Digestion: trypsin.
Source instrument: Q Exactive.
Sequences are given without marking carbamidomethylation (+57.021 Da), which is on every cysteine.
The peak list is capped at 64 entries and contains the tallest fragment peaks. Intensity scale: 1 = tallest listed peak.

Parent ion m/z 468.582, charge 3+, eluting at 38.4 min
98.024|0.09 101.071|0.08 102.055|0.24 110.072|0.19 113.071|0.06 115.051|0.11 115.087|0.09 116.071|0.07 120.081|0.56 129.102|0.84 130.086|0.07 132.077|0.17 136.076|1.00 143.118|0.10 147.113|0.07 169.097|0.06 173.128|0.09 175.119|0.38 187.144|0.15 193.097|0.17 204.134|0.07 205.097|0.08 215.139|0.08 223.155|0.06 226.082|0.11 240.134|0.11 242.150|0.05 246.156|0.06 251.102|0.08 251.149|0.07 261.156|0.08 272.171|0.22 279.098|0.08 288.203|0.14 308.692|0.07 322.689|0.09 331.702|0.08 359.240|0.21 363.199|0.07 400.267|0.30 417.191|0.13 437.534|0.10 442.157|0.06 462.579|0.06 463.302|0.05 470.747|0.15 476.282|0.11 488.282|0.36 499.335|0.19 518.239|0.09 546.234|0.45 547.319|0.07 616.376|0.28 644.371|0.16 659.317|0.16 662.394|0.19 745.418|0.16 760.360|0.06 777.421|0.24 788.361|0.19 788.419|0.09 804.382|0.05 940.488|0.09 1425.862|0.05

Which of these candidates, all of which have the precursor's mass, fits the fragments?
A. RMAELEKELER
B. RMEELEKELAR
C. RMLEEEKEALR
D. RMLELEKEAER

Best fit: B
The counts of b and y ions that match are 1 for A, 11 for B, 9 for C and 1 for D.

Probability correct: 0.99
What each peak is:
175.119	y1
246.156	y2
359.240	y3
488.282	y4
616.376	y5
308.692	y5++
745.418	y6
417.191	b3
546.234	b4
659.317	b5
788.361	b6
518.239	a4
760.360	a6
462.579	parent-H2O+++
102.055	imm E